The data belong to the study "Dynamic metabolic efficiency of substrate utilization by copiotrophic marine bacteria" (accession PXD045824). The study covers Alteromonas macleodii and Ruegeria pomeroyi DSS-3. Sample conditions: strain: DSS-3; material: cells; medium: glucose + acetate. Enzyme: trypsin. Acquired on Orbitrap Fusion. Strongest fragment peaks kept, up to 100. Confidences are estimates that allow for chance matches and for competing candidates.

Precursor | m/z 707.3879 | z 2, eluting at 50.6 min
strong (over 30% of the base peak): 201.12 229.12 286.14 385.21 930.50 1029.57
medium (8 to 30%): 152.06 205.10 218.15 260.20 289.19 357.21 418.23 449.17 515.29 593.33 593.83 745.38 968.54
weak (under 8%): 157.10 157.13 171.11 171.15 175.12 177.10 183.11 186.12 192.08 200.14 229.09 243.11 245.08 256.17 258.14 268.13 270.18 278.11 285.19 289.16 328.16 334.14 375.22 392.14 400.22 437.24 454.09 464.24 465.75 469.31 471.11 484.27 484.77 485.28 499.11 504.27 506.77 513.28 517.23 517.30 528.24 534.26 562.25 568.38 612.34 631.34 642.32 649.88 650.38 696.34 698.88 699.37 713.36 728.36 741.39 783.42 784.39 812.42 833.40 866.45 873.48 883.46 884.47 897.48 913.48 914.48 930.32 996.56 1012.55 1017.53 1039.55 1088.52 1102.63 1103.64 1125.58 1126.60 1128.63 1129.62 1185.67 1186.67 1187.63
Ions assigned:
218.15,y2
289.19,y3
418.23,y4
517.30,y5
631.34,y6
745.38,y7
873.48,y8
437.24,y8^2
930.50,y9
465.75,y9^2
1029.57,y10
515.29,y10^2
1128.63,y11
1185.67,y12
593.33,y12^2
649.88,y13^2
229.12,b2
286.14,b3
385.21,b4
484.27,b5
897.48,b9
996.56,b10
1125.58,b11
200.14,y2-H2O
400.22,y4-H2O
728.36,y7-NH3
913.48,y9-NH3
1012.55,y10-NH3
506.77,y10-NH3^2
268.13,b3-H2O
201.12,a2
258.14,a3
357.21,a4
698.88,p-NH3^2
157.10,int GV
171.11,int LG
186.12,int GK
229.09,int NN
256.17,int GVV
270.18,int LGV
285.19,int VGK
328.16,int NNV
593.83,y12^2 isotope
650.38,y13^2 isotope
1186.67,y12 isotope
Sequence: DLGVVGKNNVEAAK
Confidence in the match: very high
Modified residues: none
Molecular formula: C60H104N18O21
Calculated mass: 1412.7623 Da
Precursor mass error: -0.8 ppm
Protein match: Large ribosomal subunit protein uL18 (rplR, Q5LW42)
Location: 61-74